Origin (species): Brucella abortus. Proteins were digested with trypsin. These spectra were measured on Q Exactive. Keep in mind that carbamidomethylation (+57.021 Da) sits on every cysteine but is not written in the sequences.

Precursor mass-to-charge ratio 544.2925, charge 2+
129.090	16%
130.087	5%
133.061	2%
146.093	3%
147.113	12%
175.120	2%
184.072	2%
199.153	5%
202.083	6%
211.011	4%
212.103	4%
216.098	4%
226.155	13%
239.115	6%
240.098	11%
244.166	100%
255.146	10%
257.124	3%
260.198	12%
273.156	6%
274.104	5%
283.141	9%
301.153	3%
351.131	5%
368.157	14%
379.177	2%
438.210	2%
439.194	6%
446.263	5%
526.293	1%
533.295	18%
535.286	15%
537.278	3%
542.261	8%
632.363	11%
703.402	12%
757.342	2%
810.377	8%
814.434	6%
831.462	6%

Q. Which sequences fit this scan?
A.
1) QQQAVSGELK (99%)

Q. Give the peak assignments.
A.
y1-NH3: 130.087
y1: 147.113
b2-H2O: 239.115
b2-NH3: 240.098
b2: 257.124
y2: 260.198
internal SGE: 274.104
b3-NH3: 368.157
b4-H2O: 438.210
b4-NH3: 439.194
y4: 446.263
y5: 533.295
precursor-H2O(2+): 535.286
b5-H2O: 537.278
y6: 632.363
y7: 703.402
b8-H2O: 810.377
y8-NH3: 814.434
y8: 831.462

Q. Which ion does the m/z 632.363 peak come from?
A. That's y6 at m/z 632.363, in other words the last 6 residues (VSGELK), charge 1+.